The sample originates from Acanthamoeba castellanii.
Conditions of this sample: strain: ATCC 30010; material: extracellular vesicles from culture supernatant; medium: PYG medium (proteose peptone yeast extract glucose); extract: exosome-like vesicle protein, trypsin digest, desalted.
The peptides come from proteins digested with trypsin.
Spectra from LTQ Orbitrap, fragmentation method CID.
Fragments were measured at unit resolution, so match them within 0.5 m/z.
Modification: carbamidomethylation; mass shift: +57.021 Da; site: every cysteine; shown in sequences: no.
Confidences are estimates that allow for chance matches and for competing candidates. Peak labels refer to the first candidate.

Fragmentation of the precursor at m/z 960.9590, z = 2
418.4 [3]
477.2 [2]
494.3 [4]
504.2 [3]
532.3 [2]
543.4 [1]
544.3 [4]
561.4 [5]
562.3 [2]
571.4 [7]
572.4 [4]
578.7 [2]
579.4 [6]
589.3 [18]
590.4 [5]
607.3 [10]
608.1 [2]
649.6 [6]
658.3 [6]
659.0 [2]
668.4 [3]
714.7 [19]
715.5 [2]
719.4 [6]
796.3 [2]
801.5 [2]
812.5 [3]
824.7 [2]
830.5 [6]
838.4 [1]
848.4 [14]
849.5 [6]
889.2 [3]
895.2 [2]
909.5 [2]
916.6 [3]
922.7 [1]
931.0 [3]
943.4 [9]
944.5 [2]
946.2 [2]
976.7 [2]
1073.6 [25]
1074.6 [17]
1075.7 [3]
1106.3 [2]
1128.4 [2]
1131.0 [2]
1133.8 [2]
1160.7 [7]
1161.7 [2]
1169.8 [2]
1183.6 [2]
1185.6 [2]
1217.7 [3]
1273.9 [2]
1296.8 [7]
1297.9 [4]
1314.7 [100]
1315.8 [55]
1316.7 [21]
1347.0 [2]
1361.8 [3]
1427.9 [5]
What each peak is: 418.4 (y3 +GWR) | 719.4 (y6 +SLT) | 976.7 (y9 +GEA) | 1073.6 (y10 +P) | 1160.7 (y11 +S) | 1217.7 (y12 +G) | 1314.7 (y13 +P) | 1427.9 (y14 +L) | 714.7 (y14++) | 889.2 (y17++ +EGY) | 494.3 (b5) | 607.3 (b6 +L) | 848.4 (b9 +PGS) | 1296.8 (y13-H2O) | 589.3 (b6-H2O) | 830.5 (b9-H2O) | 579.4 (a6) | 608.1 (b6 13C) | 849.5 (b9 13C) | 1074.6 (y10 13C) | 1161.7 (y11 13C) | 1297.9 (y13-H2O 13C) | 1315.8 (y13 13C)
Ranking:
1. GSEGYLPGSPGEASLTGWR [0.99]
Modified residues: none
Chemical formula: C84H125N23O29
Error: +1.1 ppm
Share of listed intensity explained: 71%
Bonds covered: 9 of 18
Termini: one end was not made by the enzyme
Order not shown by the fragments: G1-S2, E3-Y5, G11-A13, S14-T16, G17-R19